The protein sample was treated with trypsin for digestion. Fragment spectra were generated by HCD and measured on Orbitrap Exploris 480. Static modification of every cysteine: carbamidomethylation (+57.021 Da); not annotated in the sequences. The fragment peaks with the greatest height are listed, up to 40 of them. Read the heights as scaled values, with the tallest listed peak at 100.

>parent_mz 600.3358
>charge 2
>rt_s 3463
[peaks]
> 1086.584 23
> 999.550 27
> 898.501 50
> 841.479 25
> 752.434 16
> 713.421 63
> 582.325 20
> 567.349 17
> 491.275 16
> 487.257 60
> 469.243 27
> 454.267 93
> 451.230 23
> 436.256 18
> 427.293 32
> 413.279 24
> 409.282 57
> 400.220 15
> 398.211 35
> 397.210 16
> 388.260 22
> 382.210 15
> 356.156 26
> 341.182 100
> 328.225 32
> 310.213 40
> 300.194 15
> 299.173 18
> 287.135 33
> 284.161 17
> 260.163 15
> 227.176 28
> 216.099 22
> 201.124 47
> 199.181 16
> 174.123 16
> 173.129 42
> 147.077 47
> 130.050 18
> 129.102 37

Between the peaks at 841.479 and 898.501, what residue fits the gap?
Gap of 57.022 observed, consistent with residue mass 57.021 for glycine (G).

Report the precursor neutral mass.
Taking the proton mass 1.00728 off the m/z and then multiplying by 2 gives 1198.657 Da.

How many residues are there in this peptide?
Its length is 12 residues.

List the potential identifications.
LSTGGALPDKLQ
Confidence: firm

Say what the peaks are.
y1-17 (130.05); y1 (147.08); a2 (173.13); b2 (201.12); int TGG (216.10); y2 (260.16); b3-18 (284.16); int TGGA (287.14); int GGAL (299.17); b4-18 (341.18); y3 (388.26); int ALPD (397.21); int LPDK (454.27); b6-18 (469.24); b6 (487.26); y10-18(2+) (491.28); b7-18 (582.33); y6 (713.42); y8 (841.48); y9 (898.50); y10 (999.55); y11 (1086.58)